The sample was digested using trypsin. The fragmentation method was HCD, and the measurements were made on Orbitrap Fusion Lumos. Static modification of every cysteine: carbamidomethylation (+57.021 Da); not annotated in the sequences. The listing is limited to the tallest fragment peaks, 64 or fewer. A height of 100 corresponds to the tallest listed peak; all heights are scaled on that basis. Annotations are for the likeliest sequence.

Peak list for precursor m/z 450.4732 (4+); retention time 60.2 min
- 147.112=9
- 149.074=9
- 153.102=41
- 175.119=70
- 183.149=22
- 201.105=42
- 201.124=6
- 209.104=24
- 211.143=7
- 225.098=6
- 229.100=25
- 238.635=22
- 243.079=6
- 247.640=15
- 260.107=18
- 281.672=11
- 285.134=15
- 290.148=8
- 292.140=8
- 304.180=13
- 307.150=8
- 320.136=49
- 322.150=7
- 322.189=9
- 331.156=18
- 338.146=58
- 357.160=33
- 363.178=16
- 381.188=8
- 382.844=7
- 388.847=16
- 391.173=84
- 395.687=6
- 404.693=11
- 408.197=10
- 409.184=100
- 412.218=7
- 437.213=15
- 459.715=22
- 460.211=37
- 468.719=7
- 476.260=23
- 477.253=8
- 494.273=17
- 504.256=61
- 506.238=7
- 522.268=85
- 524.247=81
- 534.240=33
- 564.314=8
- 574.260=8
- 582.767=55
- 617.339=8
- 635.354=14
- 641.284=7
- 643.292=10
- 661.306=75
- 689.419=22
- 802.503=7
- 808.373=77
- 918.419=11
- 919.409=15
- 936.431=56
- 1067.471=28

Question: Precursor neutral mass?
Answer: The expression (m/z − 1.00728) × 4 evaluates to 1797.864 Da.

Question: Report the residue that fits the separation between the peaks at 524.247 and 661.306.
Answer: A residue mass of 137.059, that of histidine (H), matches the observed gap of 137.059.

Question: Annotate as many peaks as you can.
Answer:
175.12	y1 +R
290.15	y2 +D
437.21	y3 +F
524.25	y4 +S
661.31	y5 +H
331.16	y5(2+)
808.37	y6 +F
404.69	y6(2+)
936.43	y7 +Q
468.72	y7(2+)
1067.47	y8 +M
534.24	y8(2+)
582.77	y9(2+) +P
388.85	y9(3+)
338.15	b3 +EAH
409.18	b4 +A
522.27	b5 +I
635.35	b6 +L
506.24	y4-18
643.29	y5-18
322.15	y5-18(2+)
395.69	y6-18(2+)
918.42	y7-18
919.41	y7-17
459.72	y7-18(2+)
460.21	y7-17(2+)
574.26	y9-17(2+)
320.14	b3-18
391.17	b4-18
504.26	b5-18
617.34	b6-18
381.19	a4
494.27	a5
183.15	internal-LP-28
201.11	internal-PM-28
209.10	internal-AH
211.14	internal-LP
225.10	internal-HS
229.10	internal-PM
260.11	internal-MQ
285.13	internal-FH
322.19	internal-HAI
357.16	internal-PMQ
641.28	internal-PMQFH

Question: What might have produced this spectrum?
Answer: EAHAILPMQFHSFDR
ID confidence: 0.99
Alternative assignments: n/a